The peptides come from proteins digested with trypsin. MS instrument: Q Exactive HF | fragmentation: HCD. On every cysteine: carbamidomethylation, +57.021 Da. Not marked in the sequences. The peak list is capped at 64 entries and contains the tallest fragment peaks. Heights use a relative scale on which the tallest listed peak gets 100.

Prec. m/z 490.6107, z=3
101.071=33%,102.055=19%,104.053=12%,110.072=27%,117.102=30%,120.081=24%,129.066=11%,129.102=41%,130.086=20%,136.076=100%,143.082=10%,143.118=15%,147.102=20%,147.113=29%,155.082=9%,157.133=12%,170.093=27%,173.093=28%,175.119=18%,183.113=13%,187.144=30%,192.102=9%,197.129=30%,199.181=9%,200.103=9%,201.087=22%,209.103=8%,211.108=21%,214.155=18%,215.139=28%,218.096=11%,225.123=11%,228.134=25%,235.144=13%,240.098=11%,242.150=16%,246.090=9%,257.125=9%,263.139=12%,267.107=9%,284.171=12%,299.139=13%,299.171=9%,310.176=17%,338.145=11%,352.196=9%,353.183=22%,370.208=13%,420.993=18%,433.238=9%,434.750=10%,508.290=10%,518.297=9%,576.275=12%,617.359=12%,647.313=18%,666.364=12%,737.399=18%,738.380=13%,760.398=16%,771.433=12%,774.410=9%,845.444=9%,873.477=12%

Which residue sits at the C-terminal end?
That is lysine (K).

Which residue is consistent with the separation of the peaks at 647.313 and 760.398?
A residue mass of 113.084, that of leucine or isoleucine (L/I), matches the observed gap of 113.085.

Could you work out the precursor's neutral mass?
A neutral mass of 1468.810 Da follows from (m/z − 1.00728) × 3.

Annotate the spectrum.
147.113 -> y_1 +K | 310.176 -> y_2 +Y | 576.275 -> y_4 +HE | 647.313 -> y_5 +A | 760.398 -> y_6 +L | 873.477 -> y_7 +I | 228.134 -> b_2 +VQ | 129.102 -> y_1-H2O | 130.086 -> y_1-NH3 | 211.108 -> b_2-NH3 | 338.145 -> internal AHE | 370.208 -> internal QQI | 101.071 -> imm Q | 102.055 -> imm E | 110.072 -> imm H | 136.076 -> imm Y

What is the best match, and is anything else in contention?
VQQIQILAHEYK
Probability correct: 0.99

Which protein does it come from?
Centrosomal protein of 104 kDa (CHLRE_10g431150v5, A0A2K3D9W0), residues 61 to 72.

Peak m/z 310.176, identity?
The peak at m/z 310.176 is assigned to y_2, which represents the last 2 residues (YK), charge 1+.